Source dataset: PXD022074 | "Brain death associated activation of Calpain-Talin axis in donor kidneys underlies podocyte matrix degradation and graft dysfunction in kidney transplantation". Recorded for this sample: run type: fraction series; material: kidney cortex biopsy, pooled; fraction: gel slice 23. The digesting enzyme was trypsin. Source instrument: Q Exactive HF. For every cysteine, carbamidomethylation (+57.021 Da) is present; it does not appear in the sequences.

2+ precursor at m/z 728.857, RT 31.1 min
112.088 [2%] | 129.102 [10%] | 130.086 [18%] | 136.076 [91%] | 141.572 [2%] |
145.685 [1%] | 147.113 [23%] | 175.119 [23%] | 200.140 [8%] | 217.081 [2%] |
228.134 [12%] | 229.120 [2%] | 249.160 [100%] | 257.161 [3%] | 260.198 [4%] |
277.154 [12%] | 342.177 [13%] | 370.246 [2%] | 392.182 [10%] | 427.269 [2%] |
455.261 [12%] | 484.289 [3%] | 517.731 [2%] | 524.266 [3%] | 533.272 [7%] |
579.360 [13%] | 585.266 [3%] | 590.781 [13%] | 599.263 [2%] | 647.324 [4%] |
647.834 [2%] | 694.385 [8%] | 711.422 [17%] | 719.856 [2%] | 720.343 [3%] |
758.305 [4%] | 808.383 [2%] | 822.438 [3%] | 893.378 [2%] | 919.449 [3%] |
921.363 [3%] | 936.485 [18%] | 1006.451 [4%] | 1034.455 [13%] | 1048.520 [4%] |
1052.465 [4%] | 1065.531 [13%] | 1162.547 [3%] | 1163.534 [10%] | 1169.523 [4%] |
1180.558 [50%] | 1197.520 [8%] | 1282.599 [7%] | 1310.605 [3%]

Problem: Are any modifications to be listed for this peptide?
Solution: Negative.

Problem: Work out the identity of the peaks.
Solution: {"y1+ +K": 147.113, "y2+ +I": 260.198, "y4+ +RY": 579.360, "y5+ +D": 694.385, "y6+ +Q": 822.438, "y7+ +N": 936.485, "y8+ +E": 1065.531, "y8++": 533.272, "y9+ +D": 1180.558, "y9++": 590.781, "y10++ +I": 647.324, "b2+ +YI": 277.154, "b3+ +D": 392.182, "b8+": 1034.455, "b8++": 517.731, "b9+ +Y": 1197.520, "b9++": 599.263, "b10+ +I": 1310.605, "y1-H2O+": 129.102, "y1-NH3+": 130.086, "y8-NH3+": 1048.520, "y8-H2O++": 524.266, "y9-H2O+": 1162.547, "y9-NH3+": 1163.534, "a2+": 249.160, "a8+": 1006.451, "a9+": 1169.523, "a10+": 1282.599, "precursor-H2O++": 719.856, "precursor-NH3++": 720.343, "internal ID": 229.120, "immonium R-NH3": 112.088, "immonium Y": 136.076}

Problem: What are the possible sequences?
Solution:
#1 YIDENQDRYIK - near certain, 99%

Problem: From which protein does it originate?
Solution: Cytosolic non-specific dipeptidase (CNDP2, Q96KP4), residues 10 to 20.

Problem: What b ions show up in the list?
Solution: b2, b3, b8, b9 and b10.